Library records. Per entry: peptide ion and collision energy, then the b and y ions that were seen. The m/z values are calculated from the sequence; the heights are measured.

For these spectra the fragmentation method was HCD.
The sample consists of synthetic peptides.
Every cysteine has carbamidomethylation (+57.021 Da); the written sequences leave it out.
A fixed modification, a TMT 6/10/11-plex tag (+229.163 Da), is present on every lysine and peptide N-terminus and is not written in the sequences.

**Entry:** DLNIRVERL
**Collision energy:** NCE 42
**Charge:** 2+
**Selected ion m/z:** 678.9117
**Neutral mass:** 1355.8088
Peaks
m/z:132.102 abundance:7 assignment:y_1 | m/z:288.203 abundance:52 assignment:y_2 |
m/z:345.197 abundance:100 assignment:b_1 | m/z:417.246 abundance:7 assignment:y_3 |
m/z:421.258 abundance:26 assignment:b_5^2 | m/z:450.275 abundance:97 assignment:y_7^2 |
m/z:458.281 abundance:33 assignment:b_2 | m/z:470.793 abundance:3 assignment:b_6^2 |
m/z:506.817 abundance:66 assignment:y_8^2 | m/z:516.314 abundance:23 assignment:y_4 |
m/z:535.314 abundance:38 assignment:b_7^2 | m/z:572.324 abundance:87 assignment:b_3 |
m/z:613.364 abundance:62 assignment:b_8^2 | m/z:672.415 abundance:5 assignment:y_5 |
m/z:685.408 abundance:38 assignment:b_4 | m/z:841.509 abundance:10 assignment:b_5 |
m/z:899.542 abundance:10 assignment:y_7 | m/z:1012.626 abundance:11 assignment:y_8

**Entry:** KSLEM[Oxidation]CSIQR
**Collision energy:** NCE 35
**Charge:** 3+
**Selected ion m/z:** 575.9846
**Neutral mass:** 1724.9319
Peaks
m/z:175.119 abundance:100 assignment:y_1 | m/z:294.218 abundance:23 assignment:b_1^2 |
m/z:303.178 abundance:11 assignment:y_2 | m/z:337.734 abundance:33 assignment:b_2^2 |
m/z:394.276 abundance:47 assignment:b_3^2 | m/z:416.262 abundance:8 assignment:y_3 |
m/z:458.797 abundance:89 assignment:b_4^2 | m/z:503.294 abundance:28 assignment:y_4 |
m/z:532.315 abundance:19 assignment:b_5^2 | m/z:612.330 abundance:14 assignment:b_6^2 |
m/z:655.846 abundance:23 assignment:b_7^2 | m/z:663.324 abundance:20 assignment:y_5 |
m/z:712.388 abundance:8 assignment:b_8^2 | m/z:776.417 abundance:8 assignment:b_9^2 |
m/z:810.360 abundance:5 assignment:y_6 | m/z:916.587 abundance:5 assignment:b_4

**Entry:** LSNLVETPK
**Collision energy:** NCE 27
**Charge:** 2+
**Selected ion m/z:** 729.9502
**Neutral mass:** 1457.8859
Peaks
m/z:343.254 abundance:51 assignment:b_1 | m/z:376.276 abundance:11 assignment:y_1 |
m/z:430.286 abundance:18 assignment:b_2 | m/z:473.328 abundance:100 assignment:y_2 |
m/z:544.329 abundance:20 assignment:b_3 | m/z:574.376 abundance:48 assignment:y_3 |
m/z:657.413 abundance:42 assignment:b_4 | m/z:703.419 abundance:49 assignment:y_4 |
m/z:756.482 abundance:43 assignment:b_5 | m/z:802.487 abundance:27 assignment:y_5 |
m/z:885.524 abundance:35 assignment:b_6 | m/z:986.572 abundance:31 assignment:b_7 |
m/z:1029.614 abundance:8 assignment:y_7 | m/z:1116.646 abundance:21 assignment:y_8

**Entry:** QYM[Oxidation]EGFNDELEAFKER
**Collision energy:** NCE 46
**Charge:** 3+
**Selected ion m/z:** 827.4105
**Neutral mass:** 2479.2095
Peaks
m/z:120.081 abundance:73 assignment:immonium F | m/z:175.119 abundance:45 assignment:y_1 |
m/z:304.162 abundance:8 assignment:y_2 | m/z:358.229 abundance:100 assignment:b_1 |
m/z:404.748 abundance:2 assignment:y_4^2 | m/z:440.266 abundance:10 assignment:y_5^2 |
m/z:504.787 abundance:2 assignment:y_6^2 | m/z:521.292 abundance:47 assignment:b_2 |
m/z:561.329 abundance:5 assignment:y_7^2 | m/z:625.851 abundance:7 assignment:y_8^2 |
m/z:661.419 abundance:6 assignment:y_3 | m/z:668.328 abundance:6 assignment:b_3 |
m/z:740.386 abundance:1 assignment:y_10^2 | m/z:797.370 abundance:3 assignment:b_4 |
m/z:808.488 abundance:7 assignment:y_4 | m/z:854.392 abundance:6 assignment:b_5 |
m/z:879.525 abundance:14 assignment:y_5 | m/z:1008.568 abundance:9 assignment:y_6 |
m/z:1121.652 abundance:6 assignment:y_7 | m/z:1250.694 abundance:5 assignment:y_8 |
m/z:1365.721 abundance:2 assignment:y_9 | m/z:1479.764 abundance:1 assignment:y_10

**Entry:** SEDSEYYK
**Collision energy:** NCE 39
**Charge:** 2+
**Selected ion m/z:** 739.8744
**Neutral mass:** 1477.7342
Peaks
m/z:317.202 abundance:24 assignment:b_1 | m/z:376.276 abundance:62 assignment:y_1 |
m/z:446.245 abundance:26 assignment:b_2 | m/z:539.339 abundance:43 assignment:y_2 |
m/z:561.272 abundance:100 assignment:b_3 | m/z:648.304 abundance:13 assignment:b_4 |
m/z:702.402 abundance:36 assignment:y_3 | m/z:777.346 abundance:57 assignment:b_5 |
m/z:831.445 abundance:9 assignment:y_4 | m/z:918.477 abundance:41 assignment:y_5 |
m/z:940.410 abundance:34 assignment:b_6 | m/z:1033.504 abundance:10 assignment:y_6 |
m/z:1103.473 abundance:13 assignment:b_7 | m/z:1162.547 abundance:7 assignment:y_7